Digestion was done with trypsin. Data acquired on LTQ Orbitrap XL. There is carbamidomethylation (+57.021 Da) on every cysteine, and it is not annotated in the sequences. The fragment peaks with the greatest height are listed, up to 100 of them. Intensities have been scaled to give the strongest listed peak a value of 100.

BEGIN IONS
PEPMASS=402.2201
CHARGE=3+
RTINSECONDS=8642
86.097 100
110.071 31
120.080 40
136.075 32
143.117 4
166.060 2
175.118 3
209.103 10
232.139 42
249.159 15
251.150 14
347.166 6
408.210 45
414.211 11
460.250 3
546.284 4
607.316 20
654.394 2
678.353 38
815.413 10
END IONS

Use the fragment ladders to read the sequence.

A precursor at m/z 402.2201 with charge 3+ means a neutral mass of 1203.638 Da.

y ladder, starting at 19.018 for water plus a proton, read from the C-terminus:
y1 175.118: +156.100 = R
y2 232.139: +57.021 = G
y3 347.166: +115.027 = D
y4 460.250: +113.084 = L/I
y5 607.316: +147.066 = F
y6 678.353: +71.037 = A
y7 815.413: +137.060 = H
What remains between the final y ion and the whole peptide (MH+)? 389.23 = an unread stretch

Sequence with mass gaps: [389.23]HAFLDGR. L = Leu or Ile.

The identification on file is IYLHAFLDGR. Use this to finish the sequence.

IYL accounts for the 389.23 gap (calc. 389.231).
Peptide mass: 1203.640 Da (calculated).

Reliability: confident, 99%
Fragment ions: 86.097 immonium L/I, 408.210 y7 2+, 232.139 y2, 120.080 immonium F, 678.353 y6, 136.075 immonium Y, 110.071 immonium H, 607.316 y5, 249.159 a2, 251.150 LH internal, 414.211 YLH internal, 209.103 HA internal, 815.413 y7, 347.166 y3, 546.284 y9 2+, 175.118 y1, 460.250 y4